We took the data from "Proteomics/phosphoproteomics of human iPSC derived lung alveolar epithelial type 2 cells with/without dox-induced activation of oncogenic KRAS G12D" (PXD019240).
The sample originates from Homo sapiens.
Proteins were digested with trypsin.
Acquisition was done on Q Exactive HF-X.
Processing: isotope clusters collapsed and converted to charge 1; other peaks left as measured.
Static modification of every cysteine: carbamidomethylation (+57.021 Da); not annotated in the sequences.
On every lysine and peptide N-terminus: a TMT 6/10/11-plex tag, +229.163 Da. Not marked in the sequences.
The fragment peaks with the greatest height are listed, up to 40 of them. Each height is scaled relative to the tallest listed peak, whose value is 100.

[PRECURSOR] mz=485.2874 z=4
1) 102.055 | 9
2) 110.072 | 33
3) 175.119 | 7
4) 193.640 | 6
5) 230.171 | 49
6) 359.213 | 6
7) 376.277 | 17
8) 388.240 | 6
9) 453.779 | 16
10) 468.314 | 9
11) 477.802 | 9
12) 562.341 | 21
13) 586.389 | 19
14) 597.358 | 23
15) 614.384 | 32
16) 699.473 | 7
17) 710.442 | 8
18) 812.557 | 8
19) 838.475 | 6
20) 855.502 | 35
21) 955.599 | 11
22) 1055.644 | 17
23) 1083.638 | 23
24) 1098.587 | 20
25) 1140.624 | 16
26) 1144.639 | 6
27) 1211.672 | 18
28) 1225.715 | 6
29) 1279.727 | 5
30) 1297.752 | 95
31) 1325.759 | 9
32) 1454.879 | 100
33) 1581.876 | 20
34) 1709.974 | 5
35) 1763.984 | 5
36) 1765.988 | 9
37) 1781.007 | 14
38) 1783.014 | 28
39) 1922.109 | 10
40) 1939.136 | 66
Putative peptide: RVEILNEHRGEK
Conf.: 0.99
Close rivals: -
Mods: only the fixed ones | Elemental formula: C78[13C]8H146N24[15N]2O24 | Calculated mass: 1937.1212 Da | Precursor mass error: -0.4 ppm | Explained intensity: 44% | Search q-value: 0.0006 | Source protein: Structural maintenance of chromosomes protein 4 (SMC4, Q9NTJ3) | Residues: 273-284 | Order not fixed by the main ion series: V2-E3, H8-R9, G10-E11
Explained peaks: [(102.055, "immonium E"), (110.072, "immonium H"), (193.640, "b1^2"), (230.171, "whole tag"), (376.277, "y1"), (468.314, "b2-NH3"), (477.802, "b6^2"), (562.341, "y3"), (586.389, "a3"), (597.358, "b3-NH3"), (614.384, "b3"), (710.442, "b4-NH3"), (838.475, "y5-NH3"), (855.502, "y5"), (1055.644, "a7"), (1083.638, "b7"), (1098.587, "y7"), (1211.672, "y8")]